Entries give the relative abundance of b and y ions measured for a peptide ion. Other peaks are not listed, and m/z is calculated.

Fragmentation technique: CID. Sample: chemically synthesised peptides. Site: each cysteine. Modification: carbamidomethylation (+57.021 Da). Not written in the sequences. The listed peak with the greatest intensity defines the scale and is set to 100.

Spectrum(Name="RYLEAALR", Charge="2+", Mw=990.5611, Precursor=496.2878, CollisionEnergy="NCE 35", moz=[175.119, 288.203, 317.171, 320.172, 352.690, 359.240, 409.232, 418.237, 430.277, 433.256, 559.320, 562.298, 633.336, 672.404, 704.373, 817.457, 835.467], relInt=[43, 3, 1, 4, 3, 3, 2, 1, 100, 9, 12, 59, 17, 32, 64, 69, 55], ion=["y1", "y2", "b5++", "b2", "b6++", "y3", "b7++", "y7++", "y4", "b3", "y5", "b4", "b5", "y6", "b6", "b7", "y7"])

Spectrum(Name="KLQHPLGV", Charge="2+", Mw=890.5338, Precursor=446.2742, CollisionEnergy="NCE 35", moz=[175.108, 242.186, 288.192, 302.682, 325.685, 359.224, 370.245, 382.227, 385.245, 387.735, 507.304, 522.303, 604.357, 650.362, 717.441, 763.446, 774.462], relInt=[12, 8, 3, 11, 3, 83, 17, 3, 89, 56, 100, 23, 7, 12, 20, 23, 3], ion=["y2", "b2", "y3", "b5++", "y6++", "b6++", "b3", "y7++", "y4", "b7++", "b4", "y5", "b5", "y6", "b6", "y7", "b7"])

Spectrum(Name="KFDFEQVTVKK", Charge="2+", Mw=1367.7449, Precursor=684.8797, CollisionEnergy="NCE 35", moz=[275.208, 276.171, 374.276, 391.198, 447.721, 475.324, 489.785, 498.245, 538.266, 547.298, 547.779, 574.392, 611.827, 620.832, 667.309, 702.451, 795.367, 831.493, 894.436, 978.562, 995.483, 1093.589, 1094.552, 1222.647, 1240.657], relInt=[11, 17, 11, 19, 2, 17, 9, 3, 16, 5, 3, 8, 11, 100, 94, 8, 6, 14, 14, 31, 14, 39, 55, 22, 30], ion=["y2", "b2", "y3", "b3", "b7++", "y4", "y8++", "b8++", "b4", "y9++", "b9++", "y5", "b10++", "y10++", "b5", "y6", "b6", "y7", "b7", "y8", "b8", "y9", "b9", "b10", "y10"])

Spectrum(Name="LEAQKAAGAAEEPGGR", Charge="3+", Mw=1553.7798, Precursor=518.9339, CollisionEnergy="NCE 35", moz=[193.611, 243.134, 258.132, 289.162, 314.171, 322.654, 356.703, 358.172, 385.214, 386.215, 393.691, 420.732, 422.201, 442.230, 456.251, 457.720, 493.239, 557.286, 570.325, 585.293, 621.315, 641.362, 644.300, 656.834, 712.399, 715.337, 721.355, 769.420, 786.374, 840.457, 843.396, 911.495, 1040.537, 1169.580], relInt=[10, 23, 1, 6, 8, 4, 2, 10, 4, 100, 3, 18, 5, 13, 40, 4, 2, 5, 2, 57, 10, 7, 39, 95, 14, 16, 12, 4, 1, 14, 3, 8, 2, 3], ion=["y4++", "b2", "y5++", "y3", "b3", "y6++", "b7++", "y7++", "b8++", "y4", "y8++", "b9++", "y9++", "b4", "b10++", "y10++", "y11++", "y12++", "b5", "b12++", "y13++", "b6", "y6", "y14++", "b7", "y7", "y15++", "b8", "y8", "b9", "y9", "b10", "b11", "b12"])

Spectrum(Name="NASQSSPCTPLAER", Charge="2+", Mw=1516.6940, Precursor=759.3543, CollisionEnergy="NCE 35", moz=[304.162, 375.199, 401.178, 472.237, 488.210, 559.269, 575.242, 585.336, 623.298, 666.814, 686.383, 702.333, 832.325, 846.414, 933.373, 943.467, 1030.426, 1117.531, 1143.510, 1214.547, 1245.589, 1332.621, 1343.590], relInt=[3, 4, 3, 2, 6, 1, 15, 28, 7, 24, 6, 2, 2, 2, 9, 100, 25, 26, 3, 3, 5, 2, 3], ion=["y2", "y3", "b4", "y8++", "b5", "y10++", "b6", "y5", "y11++", "y12++", "y6", "y13++", "b8", "y7", "b9", "y8", "b10", "y10", "b11", "b12", "y11", "y12", "b13"])

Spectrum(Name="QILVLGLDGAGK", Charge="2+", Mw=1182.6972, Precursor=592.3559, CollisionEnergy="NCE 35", moz=[204.134, 242.150, 332.193, 355.234, 415.243, 447.220, 454.302, 471.785, 560.304, 567.386, 617.325, 624.408, 730.409, 737.492, 829.478, 852.519, 942.562, 980.578, 1037.599], relInt=[2, 8, 9, 8, 2, 20, 12, 5, 10, 13, 98, 2, 100, 4, 25, 2, 40, 3, 2], ion=["y2", "b2", "y4", "b3", "y9++", "y5", "b4", "y10++", "y6", "b5", "y7", "b6", "y8", "b7", "y9", "b8", "y10", "b10", "b11"])

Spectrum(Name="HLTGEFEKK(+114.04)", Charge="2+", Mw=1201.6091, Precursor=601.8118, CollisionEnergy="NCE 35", moz=[251.150, 261.156, 352.198, 389.251, 397.706, 409.219, 426.217, 471.738, 476.740, 518.293, 533.282, 538.262, 665.362, 685.330, 794.404, 814.373, 851.426, 942.468, 952.473, 1065.557], relInt=[59, 18, 5, 14, 1, 2, 2, 3, 4, 10, 8, 10, 11, 6, 3, 14, 24, 20, 100, 13], ion=["b2", "y1", "b3", "y2", "y5++", "b4", "y6++", "b8++", "y7++", "y3", "y8++", "b5", "y4", "b6", "y5", "b7", "y6", "b8", "y7", "y8"])

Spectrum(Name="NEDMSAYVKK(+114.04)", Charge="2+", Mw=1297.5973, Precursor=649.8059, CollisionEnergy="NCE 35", moz=[244.093, 261.156, 359.120, 389.251, 405.229, 470.750, 488.319, 490.160, 528.263, 577.192, 592.784, 722.420, 809.452, 811.293, 910.361, 940.492, 1038.456, 1055.519, 1184.562], relInt=[25, 33, 54, 81, 2, 3, 57, 20, 6, 19, 49, 53, 100, 17, 33, 35, 8, 51, 1], ion=["b2", "y1", "b3", "y2", "y6++", "y7++", "y3", "b4", "y8++", "b5", "y9++", "y5", "y6", "b7", "b8", "y7", "b9", "y8", "y9"])

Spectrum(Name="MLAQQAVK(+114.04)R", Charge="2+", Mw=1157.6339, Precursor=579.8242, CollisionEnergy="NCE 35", moz=[175.119, 245.132, 316.169, 358.214, 417.257, 422.243, 444.228, 457.762, 514.304, 516.325, 572.286, 587.362, 643.323, 715.421, 742.392, 843.480, 914.517, 984.530, 1027.601], relInt=[13, 41, 20, 24, 55, 12, 19, 100, 42, 54, 49, 61, 42, 73, 19, 35, 53, 31, 3], ion=["y1", "b2", "b3", "y5++", "y2", "y6++", "b4", "y7++", "y8++", "y3", "b5", "y4", "b6", "y5", "b7", "y6", "y7", "b8", "y8"])

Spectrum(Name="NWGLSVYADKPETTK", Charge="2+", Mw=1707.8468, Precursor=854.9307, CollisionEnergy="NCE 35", moz=[301.130, 349.208, 358.151, 409.716, 471.235, 478.251, 526.767, 558.267, 575.304, 576.301, 619.817, 657.336, 676.359, 703.398, 704.870, 797.909, 818.425, 820.399, 889.463, 891.436, 1006.463, 1052.526, 1134.558, 1151.594, 1238.626, 1351.710, 1360.653, 1408.732, 1461.701, 1562.749], relInt=[10, 5, 21, 2, 6, 3, 14, 3, 39, 3, 6, 5, 6, 55, 39, 18, 23, 5, 37, 3, 19, 100, 9, 31, 76, 9, 7, 32, 3, 4], ion=["b2", "y3", "b3", "y7++", "b4", "y4", "y9++", "b5", "y5", "y10++", "y11++", "b6", "y12++", "y6", "y13++", "y14++", "y7", "b7", "y8", "b8", "b9", "y9", "b10", "y10", "y11", "y12", "b12", "y13", "b13", "b14"])